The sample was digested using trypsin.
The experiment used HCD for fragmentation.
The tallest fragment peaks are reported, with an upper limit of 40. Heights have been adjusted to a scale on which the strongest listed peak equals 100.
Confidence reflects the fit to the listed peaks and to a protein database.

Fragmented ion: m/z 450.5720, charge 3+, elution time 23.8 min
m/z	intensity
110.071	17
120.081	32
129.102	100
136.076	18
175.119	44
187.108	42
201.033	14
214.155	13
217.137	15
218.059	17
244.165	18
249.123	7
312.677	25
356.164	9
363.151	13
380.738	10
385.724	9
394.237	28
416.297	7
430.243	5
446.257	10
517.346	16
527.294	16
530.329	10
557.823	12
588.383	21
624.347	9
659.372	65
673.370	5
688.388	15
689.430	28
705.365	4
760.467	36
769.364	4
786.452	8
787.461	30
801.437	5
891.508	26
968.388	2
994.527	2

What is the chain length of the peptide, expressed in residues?
Number of residues: 12.

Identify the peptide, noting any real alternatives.
  GC[Carbamidomethyl]QLMATATLKR, confident, 99%

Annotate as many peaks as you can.
  175.119 y1
  416.297 y3
  517.346 y4
  588.383 y5
  689.430 y6
  760.467 y7
  380.738 y7++
  891.508 y8
  446.257 y8++
  218.059 b2
  557.823 y10-H2O++

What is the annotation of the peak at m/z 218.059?
Identity of m/z 218.059: b2 - the first 2 residues (GC), charge 1+.